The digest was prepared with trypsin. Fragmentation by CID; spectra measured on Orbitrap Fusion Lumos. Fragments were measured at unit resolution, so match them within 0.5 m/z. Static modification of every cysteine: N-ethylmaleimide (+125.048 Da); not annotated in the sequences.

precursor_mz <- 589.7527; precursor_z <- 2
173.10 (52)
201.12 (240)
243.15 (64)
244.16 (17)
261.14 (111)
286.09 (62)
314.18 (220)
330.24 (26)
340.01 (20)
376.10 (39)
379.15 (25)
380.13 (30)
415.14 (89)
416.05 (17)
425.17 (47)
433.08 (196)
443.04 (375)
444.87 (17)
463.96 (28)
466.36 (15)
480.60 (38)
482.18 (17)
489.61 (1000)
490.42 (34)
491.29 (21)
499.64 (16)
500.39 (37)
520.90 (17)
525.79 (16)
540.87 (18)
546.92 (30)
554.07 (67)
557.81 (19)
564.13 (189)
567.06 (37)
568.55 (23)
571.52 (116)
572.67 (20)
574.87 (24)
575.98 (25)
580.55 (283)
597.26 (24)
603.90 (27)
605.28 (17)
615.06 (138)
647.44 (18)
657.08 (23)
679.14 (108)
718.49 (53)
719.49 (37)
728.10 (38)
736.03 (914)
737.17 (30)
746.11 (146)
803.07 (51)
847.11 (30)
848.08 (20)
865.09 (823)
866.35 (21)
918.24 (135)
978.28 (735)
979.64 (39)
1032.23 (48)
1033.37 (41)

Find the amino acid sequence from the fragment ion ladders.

Charge 2+ and m/z 589.7527 put the neutral mass of the precursor at 1177.491 Da.

We read the y series from the C-terminus, starting from water plus a proton (19.018):
y2 261.14: +242.12 = a gap that may be E + L/I, or K/Q + N (this step gives no order)
y3 376.10: +114.96 = D
y4 433.08: +56.98 = G
y5 564.13: +131.05 = M
y6 679.14: +115.01 = D
y7 736.03: +56.89 = G
y8 865.09: +129.06 = E
y9 978.28: +113.19 = L/I
The last y ion falls 200.22 short of MH+, which corresponds to a gap that may be A + E, or L/I + S, or T + V (this step gives no order)

b-ion ladder, read starting at the N-terminus, from a single proton (1.007):
b2 201.12: +200.11 = a gap that may be A + E, or L/I + S, or T + V (this step gives no order)
b3 314.18: +113.06 = L/I
b4 443.04: +128.86 = E
b6 615.06: +172.02 = a gap that may be A + T, or D + G (this step gives no order)
b7 746.11: +131.05 = M
b8 803.07: +56.96 = G
b9 918.24: +115.17 = D
b10 1032.23: +113.99 = N
Remainder from the last b ion to MH+ minus water: 128.26 = K/Q

These steps get as far as [gap 200.11]LEGDMGDN(K/Q), leaving the gaps open. I and L are not distinguished.

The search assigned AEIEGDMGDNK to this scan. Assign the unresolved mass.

Gap 200.11 -> AE (200.080)
Peptide mass: 1177.492 Da (calculated).

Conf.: 0.99
Explained peaks: 261.14: y2+, 376.10: y3+, 433.08: y4+, 564.13: y5+, 679.14: y6+, 340.01: y6++, 736.03: y7+, 865.09: y8+, 978.28: y9+, 489.61: y9++, 554.07: y10++, 201.12: b2+, 314.18: b3+, 443.04: b4+, 615.06: b6+, 746.11: b7+, 803.07: b8+, 918.24: b9+, 1032.23: b10+, 243.15: y2-H2O+, 847.11: y8-H2O+, 425.17: b4-H2O+, 597.26: b6-H2O+, 728.10: b7-H2O+, 173.10: a2+, 286.09: a3+, 415.14: a4+ or y4-H2O+, 580.55: parent-H2O++, 737.17: y7+ isotope